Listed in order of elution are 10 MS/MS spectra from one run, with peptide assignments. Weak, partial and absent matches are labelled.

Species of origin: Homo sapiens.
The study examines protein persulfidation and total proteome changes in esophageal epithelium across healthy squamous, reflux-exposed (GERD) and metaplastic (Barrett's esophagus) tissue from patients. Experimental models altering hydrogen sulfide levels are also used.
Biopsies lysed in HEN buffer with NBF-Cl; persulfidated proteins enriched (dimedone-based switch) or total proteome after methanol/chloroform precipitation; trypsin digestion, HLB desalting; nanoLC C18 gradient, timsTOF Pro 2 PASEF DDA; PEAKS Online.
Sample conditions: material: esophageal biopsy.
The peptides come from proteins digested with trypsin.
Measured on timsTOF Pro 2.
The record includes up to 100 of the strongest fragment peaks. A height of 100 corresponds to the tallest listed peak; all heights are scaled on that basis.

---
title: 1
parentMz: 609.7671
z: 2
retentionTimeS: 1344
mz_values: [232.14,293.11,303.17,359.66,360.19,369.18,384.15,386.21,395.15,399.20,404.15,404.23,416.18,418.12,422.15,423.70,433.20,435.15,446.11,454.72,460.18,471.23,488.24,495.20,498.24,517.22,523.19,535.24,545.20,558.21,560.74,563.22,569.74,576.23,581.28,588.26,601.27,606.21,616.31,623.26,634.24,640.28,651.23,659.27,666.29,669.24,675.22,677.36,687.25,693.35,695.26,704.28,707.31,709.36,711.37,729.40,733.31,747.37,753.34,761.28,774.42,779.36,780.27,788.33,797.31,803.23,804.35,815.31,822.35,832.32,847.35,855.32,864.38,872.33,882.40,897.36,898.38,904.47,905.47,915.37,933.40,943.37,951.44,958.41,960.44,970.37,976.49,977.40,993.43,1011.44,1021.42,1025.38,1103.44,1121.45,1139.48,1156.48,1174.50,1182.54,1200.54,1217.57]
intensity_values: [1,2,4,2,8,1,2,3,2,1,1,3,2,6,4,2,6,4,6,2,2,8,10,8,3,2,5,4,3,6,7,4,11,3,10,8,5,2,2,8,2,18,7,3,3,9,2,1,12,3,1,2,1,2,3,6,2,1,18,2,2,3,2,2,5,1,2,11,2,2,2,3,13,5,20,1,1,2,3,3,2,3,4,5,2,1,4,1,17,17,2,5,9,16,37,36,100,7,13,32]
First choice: not identified

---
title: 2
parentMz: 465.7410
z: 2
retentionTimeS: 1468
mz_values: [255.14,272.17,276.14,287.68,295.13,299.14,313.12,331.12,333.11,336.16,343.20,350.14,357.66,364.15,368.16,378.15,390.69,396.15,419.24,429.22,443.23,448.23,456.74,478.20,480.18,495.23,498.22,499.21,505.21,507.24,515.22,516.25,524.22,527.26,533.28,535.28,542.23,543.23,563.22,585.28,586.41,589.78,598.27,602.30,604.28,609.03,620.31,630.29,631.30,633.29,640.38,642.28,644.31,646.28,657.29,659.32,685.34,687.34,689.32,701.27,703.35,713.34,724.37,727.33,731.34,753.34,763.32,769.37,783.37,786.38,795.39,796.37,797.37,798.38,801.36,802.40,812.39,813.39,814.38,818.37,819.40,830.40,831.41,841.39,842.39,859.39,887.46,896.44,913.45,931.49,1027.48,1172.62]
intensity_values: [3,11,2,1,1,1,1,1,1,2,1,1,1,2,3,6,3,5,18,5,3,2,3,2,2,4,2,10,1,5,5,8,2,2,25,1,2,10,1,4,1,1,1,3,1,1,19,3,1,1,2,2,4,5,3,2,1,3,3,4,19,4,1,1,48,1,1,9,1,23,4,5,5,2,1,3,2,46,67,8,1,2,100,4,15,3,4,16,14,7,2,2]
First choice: VQT[Dehydrated]SNFPR
Match confidence: 80%
Competing matches: VQTS[Dehydrated]NFPR [10%]
Explained peaks under the best match: 272.17 is y2 +PR, 419.24 is y3 +F, 533.28 is y4 +N, 620.31 is y5 +S, 703.35 is y6 +T[Dehydrated], 831.41 is y7 +Q, 255.14 is y2-NH3, 602.30 is y5-H2O, 685.34 is y6-H2O, 813.39 is y7-H2O, 814.38 is y7-NH3, 456.74 is prec-H2O++

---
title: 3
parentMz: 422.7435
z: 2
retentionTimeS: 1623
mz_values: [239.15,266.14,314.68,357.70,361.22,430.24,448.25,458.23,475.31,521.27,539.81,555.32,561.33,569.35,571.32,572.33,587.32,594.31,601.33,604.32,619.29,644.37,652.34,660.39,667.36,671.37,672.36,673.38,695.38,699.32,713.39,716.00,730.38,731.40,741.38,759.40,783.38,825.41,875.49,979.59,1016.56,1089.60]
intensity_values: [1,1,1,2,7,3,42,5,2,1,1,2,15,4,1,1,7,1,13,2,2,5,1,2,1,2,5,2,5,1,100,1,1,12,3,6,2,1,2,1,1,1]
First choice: IST[Dehydrated]ISSVR
Match confidence: 85%
Competing matches: IS[Dehydrated]TISSVR [5%]
Explained peaks under the best match: 361.22 is y3 +SVR, 448.25 is y4 +S, 561.33 is y5 +I, 644.37 is y6 +T[Dehydrated], 731.40 is y7 +S, 571.32 is b6, 430.24 is y4-H2O, 713.39 is y7-H2O, 357.70 is y7-NH3++

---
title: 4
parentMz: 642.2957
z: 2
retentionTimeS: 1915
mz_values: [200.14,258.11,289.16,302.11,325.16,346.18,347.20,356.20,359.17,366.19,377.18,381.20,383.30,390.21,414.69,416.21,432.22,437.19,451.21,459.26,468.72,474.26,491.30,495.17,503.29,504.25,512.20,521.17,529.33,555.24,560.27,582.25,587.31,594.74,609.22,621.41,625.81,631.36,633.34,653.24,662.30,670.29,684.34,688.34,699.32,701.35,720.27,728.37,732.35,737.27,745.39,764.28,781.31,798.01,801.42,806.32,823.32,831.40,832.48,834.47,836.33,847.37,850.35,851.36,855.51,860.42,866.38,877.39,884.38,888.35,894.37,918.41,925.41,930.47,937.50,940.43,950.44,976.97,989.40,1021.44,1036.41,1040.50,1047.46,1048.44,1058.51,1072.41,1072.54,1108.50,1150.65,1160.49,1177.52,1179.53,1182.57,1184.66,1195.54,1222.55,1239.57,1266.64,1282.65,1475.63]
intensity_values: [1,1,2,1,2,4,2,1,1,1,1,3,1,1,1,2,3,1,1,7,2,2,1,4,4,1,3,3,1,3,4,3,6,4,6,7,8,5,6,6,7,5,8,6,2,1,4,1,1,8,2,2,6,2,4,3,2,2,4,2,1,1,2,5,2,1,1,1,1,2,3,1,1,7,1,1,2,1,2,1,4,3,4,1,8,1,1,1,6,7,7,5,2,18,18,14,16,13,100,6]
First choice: ANTLDNQLTNR, carrying an aluminium ion in place of three protons (+23.958 Da) at an undetermined site
Match confidence: 40%
Explained peaks: 289.16 is y2 +NR, 390.21 is y3 +T, 503.29 is y4 +L, 631.36 is y5 +Q, 745.39 is y6 +N, 884.38 is y7 +D[Cation:Al], 653.24 is b6, 781.31 is b7 +Q, 728.37 is y6-NH3, 866.38 is y7-H2O, 1195.54 is y10-NH3, 764.28 is b7-NH3

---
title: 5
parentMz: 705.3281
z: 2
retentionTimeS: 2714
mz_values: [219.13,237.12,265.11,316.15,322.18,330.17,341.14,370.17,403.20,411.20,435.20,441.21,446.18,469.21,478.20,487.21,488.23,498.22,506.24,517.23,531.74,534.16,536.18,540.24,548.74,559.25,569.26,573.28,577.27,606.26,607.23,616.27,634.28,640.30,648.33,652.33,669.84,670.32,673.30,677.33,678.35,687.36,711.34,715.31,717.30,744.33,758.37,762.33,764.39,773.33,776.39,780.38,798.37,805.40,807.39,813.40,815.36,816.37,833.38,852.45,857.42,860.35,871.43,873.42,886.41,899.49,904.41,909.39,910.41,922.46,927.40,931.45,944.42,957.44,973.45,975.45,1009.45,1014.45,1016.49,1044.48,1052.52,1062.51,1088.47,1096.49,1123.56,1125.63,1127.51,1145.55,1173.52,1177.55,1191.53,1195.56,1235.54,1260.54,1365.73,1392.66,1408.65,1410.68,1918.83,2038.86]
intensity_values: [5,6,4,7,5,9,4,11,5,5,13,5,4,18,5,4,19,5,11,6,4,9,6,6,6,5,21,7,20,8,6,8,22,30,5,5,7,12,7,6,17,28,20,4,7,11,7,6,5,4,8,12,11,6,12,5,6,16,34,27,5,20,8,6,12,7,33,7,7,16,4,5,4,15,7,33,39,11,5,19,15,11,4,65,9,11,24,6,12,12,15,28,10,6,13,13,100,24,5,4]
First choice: YTPSGQAGAAASESL
Match confidence: 99%
Explained peaks: 506.24 is y5, 577.27 is y6 +A, 776.39 is y9 +AGA, 1145.55 is y13, 265.11 is b2 +YT, 634.28 is b6, 762.33 is b8 +AG, 833.38 is b9 +A, 904.41 is b10 +A, 975.45 is b11 +A, 1191.53 is b13 +SE, 330.17 is y3-H2O, 488.23 is y5-H2O, 758.37 is y9-H2O, 944.42 is y11-NH3, 1127.51 is y13-H2O, 616.27 is b6-H2O, 744.33 is b8-H2O, 815.36 is b9-H2O, 816.37 is b9-NH3, 886.41 is b10-H2O, 957.44 is b11-H2O, 1044.48 is b12-H2O, 1173.52 is b13-H2O, 1260.54 is b14-H2O, 237.12 is a2, 370.17 is int(PSGQ), 441.21 is int(PSGQA)

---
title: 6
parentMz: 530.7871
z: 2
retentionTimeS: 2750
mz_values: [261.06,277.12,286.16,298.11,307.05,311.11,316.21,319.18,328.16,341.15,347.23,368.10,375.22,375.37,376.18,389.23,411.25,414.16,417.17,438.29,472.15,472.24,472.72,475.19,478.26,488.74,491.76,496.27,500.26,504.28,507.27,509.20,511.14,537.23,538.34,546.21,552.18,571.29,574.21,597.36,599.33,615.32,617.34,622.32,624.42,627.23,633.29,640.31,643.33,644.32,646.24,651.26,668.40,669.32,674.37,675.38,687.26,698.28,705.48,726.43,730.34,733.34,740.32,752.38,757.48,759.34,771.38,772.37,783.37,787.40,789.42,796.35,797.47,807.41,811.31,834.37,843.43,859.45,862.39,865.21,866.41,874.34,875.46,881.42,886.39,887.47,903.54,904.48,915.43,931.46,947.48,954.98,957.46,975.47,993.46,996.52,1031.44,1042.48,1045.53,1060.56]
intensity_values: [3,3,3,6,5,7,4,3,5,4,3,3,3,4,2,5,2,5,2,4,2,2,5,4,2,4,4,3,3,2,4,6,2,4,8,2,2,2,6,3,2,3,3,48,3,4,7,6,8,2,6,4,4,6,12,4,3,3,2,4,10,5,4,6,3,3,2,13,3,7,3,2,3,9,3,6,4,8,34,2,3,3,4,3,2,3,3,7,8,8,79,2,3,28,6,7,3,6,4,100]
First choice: IITE[Dehydrated]GFEAAK
Match confidence: 60%
Competing matches: IIT[Dehydrated]EGFEAAK [30%]
Explained peaks under the best match: 622.32 is y6, 733.34 is y7 +E[Dehydrated], 947.48 is y9 +IT, 496.27 is b5, 643.33 is b6 +F, 772.37 is b7 +E, 843.43 is b8 +A, 478.26 is b5-H2O, 1060.56 is prec

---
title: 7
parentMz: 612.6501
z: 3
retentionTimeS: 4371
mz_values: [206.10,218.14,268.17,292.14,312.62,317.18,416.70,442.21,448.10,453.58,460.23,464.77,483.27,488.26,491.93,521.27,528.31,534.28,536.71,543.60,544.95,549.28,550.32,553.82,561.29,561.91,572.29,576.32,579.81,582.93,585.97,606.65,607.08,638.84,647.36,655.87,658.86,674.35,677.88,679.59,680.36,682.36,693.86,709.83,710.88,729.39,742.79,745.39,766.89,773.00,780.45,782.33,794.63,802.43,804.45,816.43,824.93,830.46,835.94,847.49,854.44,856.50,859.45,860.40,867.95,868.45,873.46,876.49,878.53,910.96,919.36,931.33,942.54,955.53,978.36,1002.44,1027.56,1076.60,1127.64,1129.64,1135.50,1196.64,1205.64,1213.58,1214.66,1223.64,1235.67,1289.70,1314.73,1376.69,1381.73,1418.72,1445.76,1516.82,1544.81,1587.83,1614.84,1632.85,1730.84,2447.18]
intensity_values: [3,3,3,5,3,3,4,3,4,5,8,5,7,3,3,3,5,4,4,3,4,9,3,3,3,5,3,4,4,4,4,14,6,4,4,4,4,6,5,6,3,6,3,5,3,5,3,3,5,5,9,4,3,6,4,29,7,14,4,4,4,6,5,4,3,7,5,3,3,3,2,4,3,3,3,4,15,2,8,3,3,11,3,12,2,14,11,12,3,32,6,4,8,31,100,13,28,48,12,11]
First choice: TSGFRPIAKPAYSPASW
Match confidence: 99%
Explained peaks: 460.23 is y4, 867.95 is y16++, 549.28 is b5, 830.46 is b8 +PIA, 528.31 is b10++ +KP, 1289.70 is b12 +AY, 1544.81 is b15 +SPA, 816.43 is b16++ +S, 442.21 is y4-H2O, 860.40 is y8-H2O, 859.45 is y16-NH3++, 680.36 is b13-NH3++, 1614.84 is b16-NH3, 1516.82 is a15, 606.65 is prec-H2O+++

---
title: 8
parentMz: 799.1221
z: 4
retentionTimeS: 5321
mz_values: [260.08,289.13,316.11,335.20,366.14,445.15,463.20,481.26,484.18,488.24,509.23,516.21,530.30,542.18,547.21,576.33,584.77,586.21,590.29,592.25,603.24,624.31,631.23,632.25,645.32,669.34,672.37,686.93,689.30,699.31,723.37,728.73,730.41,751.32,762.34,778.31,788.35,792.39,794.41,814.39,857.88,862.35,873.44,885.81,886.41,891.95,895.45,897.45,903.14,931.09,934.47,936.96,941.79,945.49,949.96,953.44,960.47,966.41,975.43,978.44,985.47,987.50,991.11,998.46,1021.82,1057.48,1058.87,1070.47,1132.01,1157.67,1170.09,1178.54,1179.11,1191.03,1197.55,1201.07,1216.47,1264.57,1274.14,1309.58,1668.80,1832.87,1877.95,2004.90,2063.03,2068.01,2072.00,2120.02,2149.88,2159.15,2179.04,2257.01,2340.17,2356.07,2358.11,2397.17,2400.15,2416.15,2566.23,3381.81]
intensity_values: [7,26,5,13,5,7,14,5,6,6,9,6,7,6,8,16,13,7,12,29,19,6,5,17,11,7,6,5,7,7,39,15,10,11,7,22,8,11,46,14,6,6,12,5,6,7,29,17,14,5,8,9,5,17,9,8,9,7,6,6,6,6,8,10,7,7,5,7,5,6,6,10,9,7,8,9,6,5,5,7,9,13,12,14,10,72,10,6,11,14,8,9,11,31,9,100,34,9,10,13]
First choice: DAEEWFHTKSAELNKEVST[Dehydrated]NTAM[Oxidation]IQTSK
Match confidence: 15%
Competing matches: DAEEWFHTKSAELNKEVS[Dehydrated]TNTAM[Oxidation]IQTSK [10%]; DAEEWFHT[Dehydrated]KSAELNKEVSTNTAM[Oxidation]IQTSK [5%]
Explained peaks under the best match: 335.20 is y3 +TSK, 576.33 is y5 +IQ, 723.37 is y6 +M[Oxidation], 794.41 is y7 +A, 895.45 is y8 +T, 590.29 is y11++ +ST[Dehydrated]N, 316.11 is b3 +DAE, 445.15 is b4 +E, 631.23 is b5 +W, 778.31 is b6 +F, 2400.15 is b21, 1309.58 is b23++ +AM[Oxidation], 945.49 is y9-CH4SO, 873.44 is y16-NH3++, 463.20 is int(EWF), 516.21 is int(AEEW)

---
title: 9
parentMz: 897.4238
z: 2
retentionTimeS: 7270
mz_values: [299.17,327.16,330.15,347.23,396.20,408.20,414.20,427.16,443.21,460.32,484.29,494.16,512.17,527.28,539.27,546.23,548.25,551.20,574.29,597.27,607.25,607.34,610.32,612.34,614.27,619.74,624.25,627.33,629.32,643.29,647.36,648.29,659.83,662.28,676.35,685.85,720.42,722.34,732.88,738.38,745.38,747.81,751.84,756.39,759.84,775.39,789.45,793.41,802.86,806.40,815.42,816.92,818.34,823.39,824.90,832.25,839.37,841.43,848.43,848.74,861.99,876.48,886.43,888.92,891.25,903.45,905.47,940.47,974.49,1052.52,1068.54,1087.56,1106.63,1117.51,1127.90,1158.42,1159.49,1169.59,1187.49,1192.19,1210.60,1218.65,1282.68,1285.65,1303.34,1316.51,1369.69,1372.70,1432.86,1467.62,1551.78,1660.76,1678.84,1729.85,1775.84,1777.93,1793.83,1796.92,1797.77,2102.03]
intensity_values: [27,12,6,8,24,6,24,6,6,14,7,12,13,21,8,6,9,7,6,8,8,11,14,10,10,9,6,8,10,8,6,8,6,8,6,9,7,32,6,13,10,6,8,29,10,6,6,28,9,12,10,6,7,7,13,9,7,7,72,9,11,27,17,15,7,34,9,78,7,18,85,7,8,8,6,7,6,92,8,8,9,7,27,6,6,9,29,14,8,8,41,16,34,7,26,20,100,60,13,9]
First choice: S[Phospho]GSLSLTQFADM[Oxidation]ISLK
Match confidence: 45%
Competing matches: SGS[Phospho]LSLTQFADM[Oxidation]ISLK [35%]; SGSLS[Phospho]LTQFADM[Oxidation]ISLK [10%]
Explained peaks under the best match: 347.23 is y3 +SLK, 460.32 is y4 +I, 607.34 is y5 +M[Oxidation], 793.41 is y7 +AD, 940.47 is y8 +F, 1068.54 is y9 +Q, 1169.59 is y10 +T, 1282.68 is y11 +L, 1369.69 is y12 +S, 512.17 is b5, 1187.49 is b11, 775.39 is y7-H2O, 876.48 is y8-CH4SO, 676.35 is y12-H2O++, 732.88 is y13-H2O++, 1551.78 is y14-H2O, 327.16 is b4-H3PO4, 414.20 is b5-H3PO4, 494.16 is b5-H2O, 527.28 is b6-H3PO4, 607.25 is b6-H2O, 756.39 is b8-H3PO4, 903.45 is b9-H3PO4, 974.49 is b10-H3PO4, 1316.51 is b12-H2O, 1159.49 is a11, 848.43 is prec-H3PO4++, 888.92 is prec-NH3++, 1793.83 is prec

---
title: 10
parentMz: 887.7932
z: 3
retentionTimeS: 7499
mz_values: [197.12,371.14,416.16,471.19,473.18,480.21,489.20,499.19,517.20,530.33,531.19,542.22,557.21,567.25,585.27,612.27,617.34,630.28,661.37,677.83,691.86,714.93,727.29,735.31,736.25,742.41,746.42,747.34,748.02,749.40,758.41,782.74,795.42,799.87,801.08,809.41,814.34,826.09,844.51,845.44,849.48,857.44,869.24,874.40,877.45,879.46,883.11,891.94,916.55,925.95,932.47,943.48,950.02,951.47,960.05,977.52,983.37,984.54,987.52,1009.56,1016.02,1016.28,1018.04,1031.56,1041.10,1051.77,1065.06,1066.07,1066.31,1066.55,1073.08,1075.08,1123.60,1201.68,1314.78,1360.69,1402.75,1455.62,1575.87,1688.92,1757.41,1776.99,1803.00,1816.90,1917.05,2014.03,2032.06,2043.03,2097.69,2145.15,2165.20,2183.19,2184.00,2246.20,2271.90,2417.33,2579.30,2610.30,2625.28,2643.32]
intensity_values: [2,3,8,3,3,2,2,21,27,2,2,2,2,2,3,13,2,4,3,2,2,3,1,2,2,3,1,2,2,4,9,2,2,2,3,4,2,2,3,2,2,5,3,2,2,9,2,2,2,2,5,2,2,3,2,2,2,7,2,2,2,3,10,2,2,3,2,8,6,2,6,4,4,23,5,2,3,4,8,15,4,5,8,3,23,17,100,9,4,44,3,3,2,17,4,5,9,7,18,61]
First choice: not identified